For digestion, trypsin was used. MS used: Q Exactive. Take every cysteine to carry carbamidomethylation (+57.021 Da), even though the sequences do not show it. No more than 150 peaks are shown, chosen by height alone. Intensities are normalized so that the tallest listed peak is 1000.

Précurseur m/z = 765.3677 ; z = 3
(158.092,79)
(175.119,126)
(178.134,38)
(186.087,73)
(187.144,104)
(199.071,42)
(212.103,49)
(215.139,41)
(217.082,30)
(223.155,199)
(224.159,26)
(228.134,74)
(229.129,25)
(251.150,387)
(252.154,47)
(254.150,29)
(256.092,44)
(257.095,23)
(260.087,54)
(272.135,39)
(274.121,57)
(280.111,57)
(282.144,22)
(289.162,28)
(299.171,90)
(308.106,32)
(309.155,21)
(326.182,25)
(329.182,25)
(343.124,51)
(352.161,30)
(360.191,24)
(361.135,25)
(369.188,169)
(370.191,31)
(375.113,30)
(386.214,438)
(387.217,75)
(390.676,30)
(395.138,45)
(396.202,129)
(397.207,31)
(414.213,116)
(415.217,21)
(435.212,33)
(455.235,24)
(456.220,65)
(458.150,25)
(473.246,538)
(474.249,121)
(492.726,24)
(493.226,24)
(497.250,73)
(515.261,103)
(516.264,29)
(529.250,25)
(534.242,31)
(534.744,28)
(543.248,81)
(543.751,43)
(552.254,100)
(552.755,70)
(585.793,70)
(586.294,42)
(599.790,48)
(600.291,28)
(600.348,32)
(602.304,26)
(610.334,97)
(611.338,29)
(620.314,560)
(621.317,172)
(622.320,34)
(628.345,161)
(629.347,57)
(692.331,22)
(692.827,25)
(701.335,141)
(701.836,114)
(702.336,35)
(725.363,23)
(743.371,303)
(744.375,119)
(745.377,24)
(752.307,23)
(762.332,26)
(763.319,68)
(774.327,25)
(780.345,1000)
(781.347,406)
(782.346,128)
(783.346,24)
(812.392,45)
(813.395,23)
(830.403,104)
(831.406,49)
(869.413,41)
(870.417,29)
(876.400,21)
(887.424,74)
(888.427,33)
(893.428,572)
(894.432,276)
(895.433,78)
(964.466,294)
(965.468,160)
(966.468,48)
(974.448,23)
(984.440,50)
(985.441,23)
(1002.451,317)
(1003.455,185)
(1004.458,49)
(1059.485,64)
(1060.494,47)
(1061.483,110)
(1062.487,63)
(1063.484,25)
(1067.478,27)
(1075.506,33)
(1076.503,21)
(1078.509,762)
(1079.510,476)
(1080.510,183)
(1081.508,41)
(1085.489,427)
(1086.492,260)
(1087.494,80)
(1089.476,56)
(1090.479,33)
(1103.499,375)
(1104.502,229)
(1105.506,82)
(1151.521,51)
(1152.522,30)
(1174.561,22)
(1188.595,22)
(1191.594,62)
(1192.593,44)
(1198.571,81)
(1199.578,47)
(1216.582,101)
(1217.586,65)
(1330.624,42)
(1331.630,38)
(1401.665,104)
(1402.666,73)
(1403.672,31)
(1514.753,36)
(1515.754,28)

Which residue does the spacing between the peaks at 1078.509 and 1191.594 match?
The residue matching the gap of 113.085 is leucine or isoleucine (L/I), residue mass 113.084.

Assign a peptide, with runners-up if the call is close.
HLYTLDSGDTINALCFSPNR
Assignment confidence: 99%
Could also be: none

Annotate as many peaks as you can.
[(158.092, "y(1)-NH3"), (175.119, "y(1)"), (186.087, "NA internal"), (187.144, "TL-CO internal"), (199.071, "DT-H2O internal"), (212.103, "PN internal"), (215.139, "TL internal"), (217.082, "DT internal"), (223.155, "a(2)"), (224.159, "a(2) isotope"), (228.134, "IN internal"), (251.150, "b(2)"), (252.154, "b(2) isotope"), (260.087, "DSG internal"), (272.135, "y(2)-NH3"), (274.121, "LC internal"), (280.111, "CF-CO internal"), (289.162, "y(2)"), (299.171, "INA internal"), (308.106, "CF internal"), (329.182, "TIN internal"), (361.135, "SGDT internal"), (369.188, "y(3)-NH3"), (370.191, "y(3)-NH3 isotope"), (375.113, "DSGD internal"), (386.214, "y(3)"), (387.217, "y(3) isotope"), (390.676, "y(6)++"), (395.138, "CFS internal"), (396.202, "b(3)-H2O"), (397.207, "b(3)-H2O isotope"), (414.213, "b(3)"), (415.217, "b(3) isotope"), (435.212, "b(8)-H2O++"), (455.235, "y(4)-H2O"), (456.220, "y(4)-NH3"), (473.246, "y(4)"), (474.249, "y(4) isotope"), (492.726, "b(9)-H2O++"), (493.226, "YTLD internal"), (497.250, "b(4)-H2O"), (515.261, "b(4)"), (516.264, "b(4) isotope"), (543.248, "b(10)-H2O++"), (543.751, "b(10)-H2O++ isotope"), (552.254, "b(10)++"), (552.755, "b(10)++ isotope"), (599.790, "b(11)-H2O++"), (600.291, "b(11)-H2O++ isotope"), (600.348, "a(5)"), (602.304, "y(5)-H2O"), (610.334, "b(5)-H2O"), (611.338, "b(5)-H2O isotope"), (620.314, "y(5)"), (621.317, "y(5) isotope"), (622.320, "y(5) 2nd isotope"), (628.345, "b(5)"), (629.347, "b(5) isotope"), (692.331, "b(13)-H2O++"), (692.827, "b(13)-NH3++"), (701.335, "b(13)++"), (701.836, "b(13)++ isotope"), (702.336, "b(13)++ 2nd isotope"), (725.363, "b(6)-H2O"), (743.371, "b(6)"), (744.375, "b(6) isotope"), (745.377, "b(6) 2nd isotope"), (762.332, "y(6)-H2O"), (763.319, "y(6)-NH3"), (780.345, "y(6)"), (781.347, "y(6) isotope"), (782.346, "y(6) 2nd isotope"), (783.346, "y(6) 3rd isotope"), (812.392, "b(7)-H2O"), (813.395, "b(7)-H2O isotope"), (830.403, "b(7)"), (831.406, "b(7) isotope"), (869.413, "b(8)-H2O"), (870.417, "b(8)-H2O isotope"), (876.400, "y(7)-NH3"), (887.424, "b(8)"), (888.427, "b(8) isotope"), (893.428, "y(7)"), (894.432, "y(7) isotope"), (895.433, "y(7) 2nd isotope"), (964.466, "y(8)"), (965.468, "y(8) isotope"), (966.468, "y(8) 2nd isotope"), (984.440, "b(9)-H2O"), (985.441, "b(9)-H2O isotope"), (1002.451, "b(9)"), (1003.455, "b(9) isotope"), (1004.458, "b(9) 2nd isotope"), (1061.483, "y(9)-NH3"), (1062.487, "y(9)-NH3 isotope"), (1063.484, "y(9)-NH3 2nd isotope"), (1075.506, "a(10)"), (1076.503, "a(10) isotope"), (1078.509, "y(9)"), (1079.510, "y(9) isotope"), (1080.510, "y(9) 2nd isotope"), (1081.508, "y(9) 3rd isotope"), (1085.489, "b(10)-H2O"), (1086.492, "b(10)-H2O isotope"), (1087.494, "b(10)-H2O 2nd isotope"), (1103.499, "b(10)"), (1104.502, "b(10) isotope"), (1105.506, "b(10) 2nd isotope"), (1174.561, "y(10)-NH3"), (1188.595, "a(11)"), (1191.594, "y(10)"), (1192.593, "y(10) isotope"), (1198.571, "b(11)-H2O"), (1199.578, "b(11)-H2O isotope"), (1216.582, "b(11)"), (1217.586, "b(11) isotope"), (1330.624, "b(12)"), (1331.630, "b(12) isotope"), (1401.665, "b(13)"), (1402.666, "b(13) isotope"), (1403.672, "b(13) 2nd isotope"), (1514.753, "b(14)"), (1515.754, "b(14) isotope")]

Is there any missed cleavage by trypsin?
Count: 0.

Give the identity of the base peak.
The peak at m/z 780.345 comes from y(6), that is, the last 6 residues (CFSPNR), charge 1+.